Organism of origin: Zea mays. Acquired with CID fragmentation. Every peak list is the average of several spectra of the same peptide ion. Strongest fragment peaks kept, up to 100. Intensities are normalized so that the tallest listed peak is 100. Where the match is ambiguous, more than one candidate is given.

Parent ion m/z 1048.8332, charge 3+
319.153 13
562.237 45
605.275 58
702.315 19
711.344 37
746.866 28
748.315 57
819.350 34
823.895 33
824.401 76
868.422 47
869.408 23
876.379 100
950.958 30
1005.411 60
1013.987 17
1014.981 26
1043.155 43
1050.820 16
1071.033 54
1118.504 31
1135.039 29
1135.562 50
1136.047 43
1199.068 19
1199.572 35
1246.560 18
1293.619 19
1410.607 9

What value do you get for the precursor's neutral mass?
3143.478 Da = 3 × (m/z − 1.00728).

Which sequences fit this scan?
RDWFPPSFIFGAATAAYQIEGAWNEDGK [99%]

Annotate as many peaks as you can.
y_3 = 319.153, y_5 = 562.237, b_4 = 605.275, b_5 = 702.315, b_12++ = 711.344, b_13++ = 746.866, y_6 = 748.315, y_7 = 819.350, b_15-H2O++ = 823.895, b_15-NH3++ = 824.401, b_16++ = 868.422, y_8 = 876.379, y_9 = 1005.411, b_18++ = 1013.987, parent-NH3+++ = 1043.155, y_10 = 1118.504, b_20++ = 1135.039, b_22++ = 1199.068, b_22++ isotope = 1199.572, y_11 = 1246.560, b_10 = 1293.619

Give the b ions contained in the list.
b4, b5, b10, b12, b13, b16, b18, b20 and b22.

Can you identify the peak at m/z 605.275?
Ion b_4 is the peak at m/z 605.275: the first 4 residues (RDWF), charge 1+.

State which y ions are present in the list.
y3, y5, y6, y7, y8, y9, y10 and y11.